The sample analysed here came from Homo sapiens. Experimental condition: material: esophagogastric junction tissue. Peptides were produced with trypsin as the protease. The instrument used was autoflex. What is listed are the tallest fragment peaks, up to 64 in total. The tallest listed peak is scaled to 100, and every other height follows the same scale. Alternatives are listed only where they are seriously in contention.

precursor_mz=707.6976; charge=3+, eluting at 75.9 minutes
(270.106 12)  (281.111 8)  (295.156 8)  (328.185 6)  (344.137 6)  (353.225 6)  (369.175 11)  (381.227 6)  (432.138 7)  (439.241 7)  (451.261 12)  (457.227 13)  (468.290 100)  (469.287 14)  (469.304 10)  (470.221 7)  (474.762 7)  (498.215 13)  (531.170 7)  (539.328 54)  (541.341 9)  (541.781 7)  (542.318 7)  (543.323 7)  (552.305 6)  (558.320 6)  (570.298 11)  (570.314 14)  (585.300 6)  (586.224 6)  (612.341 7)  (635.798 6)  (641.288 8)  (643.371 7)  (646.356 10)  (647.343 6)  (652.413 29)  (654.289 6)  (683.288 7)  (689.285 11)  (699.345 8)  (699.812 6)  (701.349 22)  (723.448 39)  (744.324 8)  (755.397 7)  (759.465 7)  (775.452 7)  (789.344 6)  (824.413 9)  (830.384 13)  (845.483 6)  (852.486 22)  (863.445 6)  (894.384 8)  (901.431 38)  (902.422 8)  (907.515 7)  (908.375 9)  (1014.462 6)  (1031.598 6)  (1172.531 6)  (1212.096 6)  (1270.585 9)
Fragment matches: 468.290 y4 | 539.328 y5 | 652.413 y6 | 723.448 y7 | 852.486 y8 | 646.356 y13^2 | 328.185 b3 | 457.227 b4 | 570.314 b5 | 701.349 b6 | 830.384 b7 | 901.431 b8 | 451.261 y4-NH3 | 824.413 y16-NH3^2 | 552.305 b5-H2O | 542.318 a5 | 270.106 internal PGD | 369.175 internal PGDV | 498.215 internal PGDVE
Possible identities:
1. LVDELMEAPGDVEALAPPVR: confident
Modifications: none | Formula: C93H153N23O31S | Cleavages seen: 11 of 19 | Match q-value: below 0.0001 | Source protein: Adhesion G protein-coupled receptor E5 (ADGRE5, P48960) | Location: 304-323 | Protein's organism: Homo sapiens | Neutral mass: 2120.071 Da | Residues the ladder does not order: L1-D3, P9-V12, P17-R20